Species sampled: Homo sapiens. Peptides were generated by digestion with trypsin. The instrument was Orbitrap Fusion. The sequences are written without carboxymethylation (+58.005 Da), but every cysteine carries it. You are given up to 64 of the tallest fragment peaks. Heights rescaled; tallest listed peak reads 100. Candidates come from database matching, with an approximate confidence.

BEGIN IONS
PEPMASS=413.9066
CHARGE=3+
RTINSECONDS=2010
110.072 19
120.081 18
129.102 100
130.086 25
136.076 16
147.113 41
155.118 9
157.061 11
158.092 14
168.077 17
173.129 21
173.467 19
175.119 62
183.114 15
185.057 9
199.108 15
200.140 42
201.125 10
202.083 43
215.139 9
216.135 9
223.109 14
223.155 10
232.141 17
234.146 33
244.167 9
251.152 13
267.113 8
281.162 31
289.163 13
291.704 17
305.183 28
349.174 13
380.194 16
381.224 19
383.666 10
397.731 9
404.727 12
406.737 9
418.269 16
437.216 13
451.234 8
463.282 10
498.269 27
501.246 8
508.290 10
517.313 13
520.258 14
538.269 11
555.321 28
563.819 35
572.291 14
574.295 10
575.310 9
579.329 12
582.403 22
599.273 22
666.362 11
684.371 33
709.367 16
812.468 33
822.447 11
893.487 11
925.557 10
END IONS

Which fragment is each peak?
110.07: imm(H)
129.10: y(1)-H2O
130.09: y(1)-NH3
147.11: y(1)
173.13: a(2)
183.11: b(2)-H2O
201.13: b(2)
216.14: y(2)-H2O
234.15: y(2)
305.18: y(3)
380.19: int EHL
397.73: y(7)-H2O 2+
406.74: y(7) 2+
418.27: y(4)
451.23: int EHLA
463.28: y(8) 2+
508.29: int LKEH
555.32: y(5)
563.82: y(10) 2+
666.36: y(6)-H2O
684.37: y(6)
812.47: y(7)
822.45: b(7)
925.56: y(8)

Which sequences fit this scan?
ISNLKEHLASK (confidence 0.99)

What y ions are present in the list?
y1, y2, y3, y4, y5, y6, y7, y8 and y10.